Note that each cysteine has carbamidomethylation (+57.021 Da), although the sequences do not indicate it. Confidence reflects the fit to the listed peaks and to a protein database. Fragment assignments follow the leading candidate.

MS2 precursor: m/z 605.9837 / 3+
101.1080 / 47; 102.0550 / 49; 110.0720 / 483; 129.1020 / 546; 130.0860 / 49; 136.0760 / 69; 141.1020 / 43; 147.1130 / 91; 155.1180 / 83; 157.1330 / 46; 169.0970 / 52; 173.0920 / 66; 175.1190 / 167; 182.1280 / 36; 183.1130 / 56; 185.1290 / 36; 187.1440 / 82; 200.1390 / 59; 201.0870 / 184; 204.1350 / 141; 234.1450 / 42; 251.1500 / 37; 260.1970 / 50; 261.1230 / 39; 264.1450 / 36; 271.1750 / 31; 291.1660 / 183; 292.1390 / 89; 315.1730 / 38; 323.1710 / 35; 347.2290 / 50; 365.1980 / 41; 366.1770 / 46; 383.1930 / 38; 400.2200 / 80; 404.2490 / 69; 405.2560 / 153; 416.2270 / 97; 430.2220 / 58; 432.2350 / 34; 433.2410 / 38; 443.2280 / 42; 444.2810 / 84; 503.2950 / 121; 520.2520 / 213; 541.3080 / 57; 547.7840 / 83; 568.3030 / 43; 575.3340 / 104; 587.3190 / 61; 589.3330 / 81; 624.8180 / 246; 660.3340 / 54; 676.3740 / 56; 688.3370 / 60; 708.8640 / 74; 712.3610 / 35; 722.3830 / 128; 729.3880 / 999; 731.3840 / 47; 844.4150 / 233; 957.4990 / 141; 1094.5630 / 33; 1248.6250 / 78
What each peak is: 175.1190 -> y1 +R; 503.2950 -> y4 +TVQ; 729.3880 -> y6 +PE; 365.1980 -> y6(2+); 844.4150 -> y7 +D; 957.4990 -> y8 +L; 1094.5630 -> y9 +H; 547.7840 -> y9(2+); 1248.6250 -> y11 +PG; 624.8180 -> y11(2+); 660.3340 -> y12(2+) +A; 708.8640 -> y13(2+) +P; 200.1390 -> b2 +KA; 400.2200 -> b4 +EA; 568.3030 -> b6 +PA; 722.3830 -> b8 +PG; 430.2220 -> b9(2+) +H; 712.3610 -> y6-NH3; 182.1280 -> b2-H2O; 183.1130 -> b2-NH3; 383.1930 -> b4-NH3; 101.1080 -> a1; 141.1020 -> int(AP-CO); 169.0970 -> int(AP); 173.0920 -> int(AE-CO); 201.0870 -> int(AE); 251.1500 -> int(HL); 292.1390 -> int(PGH); 323.1710 -> int(PAPG); 366.1770 -> int(HLD); 520.2520 -> int(PGHLD); 102.0550 -> imm E; 110.0720 -> imm H
Peptide: KAEAPAPGHLDPETVQR
Reliability: very high, 99%
Alternative assignments: none close
Modifications: none
Mass error: +1.0 ppm
Share of listed intensity explained: 62%
Bonds covered: 10 of 16
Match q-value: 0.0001
Residues whose order the peaks leave open: K1-A2, E3-A4, P7-G8, P12-E13, T14-Q16

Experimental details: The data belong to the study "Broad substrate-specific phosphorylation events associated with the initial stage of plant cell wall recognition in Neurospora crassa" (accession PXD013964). The sample was sourced from Neurospora crassa. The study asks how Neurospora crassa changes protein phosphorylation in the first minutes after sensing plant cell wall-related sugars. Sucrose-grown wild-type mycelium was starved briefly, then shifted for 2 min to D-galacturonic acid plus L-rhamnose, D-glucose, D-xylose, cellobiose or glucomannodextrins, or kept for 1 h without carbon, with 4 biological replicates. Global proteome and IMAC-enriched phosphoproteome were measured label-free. Recorded for this sample: strain: FGSC 2489; genotype: wild type; medium: Vogel's salts, pre-grown on 2% sucrose; treatment: glucomannodextrins; dose: 2 mM; time: 2 minute. Proteins were digested with trypsin. Mass spectrometer: Q Exactive.